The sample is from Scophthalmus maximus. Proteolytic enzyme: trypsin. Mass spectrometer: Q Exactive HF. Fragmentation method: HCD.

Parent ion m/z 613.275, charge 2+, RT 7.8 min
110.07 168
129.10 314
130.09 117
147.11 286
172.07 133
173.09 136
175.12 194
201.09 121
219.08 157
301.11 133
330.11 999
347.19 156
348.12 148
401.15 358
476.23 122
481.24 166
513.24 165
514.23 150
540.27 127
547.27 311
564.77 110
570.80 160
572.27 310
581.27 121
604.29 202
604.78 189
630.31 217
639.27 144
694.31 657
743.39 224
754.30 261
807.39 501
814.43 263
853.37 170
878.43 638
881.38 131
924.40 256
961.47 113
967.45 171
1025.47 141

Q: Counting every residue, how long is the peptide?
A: 11 amino acid residues.

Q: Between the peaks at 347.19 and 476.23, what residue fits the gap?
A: The interval measures 129.04 and matches glutamate (E), residue mass 129.04.

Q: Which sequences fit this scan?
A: EAM[Oxidation]ALM[Oxidation]AEAEK - near certain, 99%

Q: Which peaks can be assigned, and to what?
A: 129.10 y1-H2O, 130.09 y1-NH3, 147.11 y1, 173.09 a2, 201.09 b2, 219.08 int. AM[Oxidation], 330.11 b3-H2O, 347.19 y3, 348.12 b3, 401.15 b4-H2O, 476.23 y4, 481.24 y9-CH4SO(2+), 513.24 y9(2+), 514.23 b5-H2O, 547.27 y5, 630.31 y6-CH4SO, 694.31 y6, 743.39 y7-CH4SO, 807.39 y7, 814.43 y8-CH4SO, 878.43 y8, 961.47 y9-CH4SO, 1025.47 y9
Probably co-isolated: NGEAVDYEGDR (2+, m/z 612.76): 172.07 b2, 175.12 y1, 301.11 b3, 639.27 y5, 754.30 y6, 853.37 y7, 924.40 y8